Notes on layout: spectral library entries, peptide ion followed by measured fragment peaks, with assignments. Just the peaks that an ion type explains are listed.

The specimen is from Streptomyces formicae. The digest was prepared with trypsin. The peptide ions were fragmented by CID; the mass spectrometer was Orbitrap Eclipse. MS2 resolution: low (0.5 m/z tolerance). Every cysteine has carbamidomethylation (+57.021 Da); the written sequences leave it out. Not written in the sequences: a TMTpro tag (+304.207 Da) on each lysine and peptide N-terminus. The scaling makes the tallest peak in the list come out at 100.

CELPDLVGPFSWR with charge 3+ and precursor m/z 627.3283
peak 343.12 9 "y2-H2O+"
peak 346.68 9 "y5++"
peak 361.11 5 "y2+"
peak 375.10 4 "y6++"
peak 424.76 4 "y7++"
peak 448.16 4 "y3+"
peak 516.77 44 "b6++"
peak 557.27 8 "b7-H2O++"
peak 566.42 100 "b7++"
peak 578.25 10 "y4-NH3+ or y10-H2O++"
peak 587.30 57 "y10++"
peak 594.19 6 "b2+"
peak 594.83 29 "b8++"
peak 595.37 12 "y4+"
peak 692.36 26 "y5+"
peak 693.42 7 "y5+ 13C"
peak 707.39 29 "b3+"
peak 749.36 72 "y6+"
peak 750.32 21 "y6+ 13C"
peak 760.52 4 "b11++"
peak 848.40 15 "y7+"
peak 849.57 5 "y7+ 13C"
peak 919.50 12 "b5+"
peak 1032.51 9 "b6+"
peak 1173.67 4 "y10+"
peak 1188.59 4 "b8+"
How sure: 0.99

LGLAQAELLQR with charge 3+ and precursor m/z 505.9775
peak 175.13 12 "y1+"
peak 286.19 5 "y2-NH3+"
peak 303.19 41 "y2+"
peak 329.77 8 "y5++"
peak 365.15 13 "y6++"
peak 394.26 52 "b5++"
peak 416.26 59 "y3+"
peak 417.17 9 "y3+ 13C"
peak 429.23 26 "y7++"
peak 464.71 13 "y8++"
peak 475.29 6 "b2+"
peak 494.37 98 "b7++"
peak 529.35 41 "y4+"
peak 530.39 7 "y4+ 13C"
peak 550.80 100 "b8++"
peak 588.41 50 "b3+"
peak 589.38 11 "b3+ 13C"
peak 607.36 82 "b9++"
peak 640.37 3 "y5-H2O+"
peak 658.39 62 "y5+"
peak 671.39 6 "b10++"
peak 711.44 5 "y6-H2O+"
peak 712.39 5 "y6-NH3+"
peak 729.50 50 "y6+"
peak 730.41 12 "y6+ 13C"
peak 787.54 19 "b5+"
peak 788.53 3 "b5+ 13C"
peak 857.45 11 "y7+"
peak 987.56 7 "b7+"
How sure: 0.99

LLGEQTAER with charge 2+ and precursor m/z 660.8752
peak 390.34 12 "a1+"
peak 418.30 36 "b1+"
peak 531.41 20 "b2+"
peak 588.43 10 "b3+"
peak 604.21 37 "y5+"
peak 652.00 100 "p-H2O++"
peak 717.43 30 "b4+"
peak 790.37 22 "y7+"
peak 828.41 8 "b5-NH3+"
peak 845.46 10 "b5+"
peak 903.45 43 "y8+"
peak 904.45 6 "y8+ 13C"
peak 946.56 12 "b6+"
peak 1017.53 13 "b7+"
peak 1146.66 36 "b8+"
peak 1147.59 10 "b8+ 13C"
How sure: 0.99

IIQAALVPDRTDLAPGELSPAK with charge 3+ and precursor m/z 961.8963
peak 418.33 25 "b1+"
peak 451.38 22 "y1+"
peak 531.44 14 "b2+"
peak 619.45 65 "y3+"
peak 620.42 17 "y3+ 13C"
peak 659.46 15 "b3+"
peak 706.48 38 "y4+"
peak 799.51 44 "b12++"
peak 801.57 21 "b5+"
peak 819.48 19 "y5+"
peak 829.90 37 "y13++"
peak 891.48 41 "b14++"
peak 914.60 25 "b6+"
peak 915.66 14 "b6+ 13C"
peak 935.97 30 "y15++"
peak 1013.69 42 "b7+"
peak 1014.73 30 "b7+ 13C"
peak 1033.58 31 "b17++"
peak 1042.47 15 "y17++"
peak 1078.05 19 "y18++"
peak 1090.12 38 "b18++"
peak 1102.67 54 "y8+"
peak 1103.72 41 "y8+ 13C"
peak 1124.33 13 "b19-H2O++"
peak 1133.59 59 "b19++"
peak 1177.60 24 "y20++"
peak 1225.81 16 "b9+"
peak 1234.19 75 "y21++"
peak 1286.73 41 "y10+"
peak 1287.72 37 "y10+ 13C"
peak 1364.80 100 "b10-NH3+"
How sure: 0.99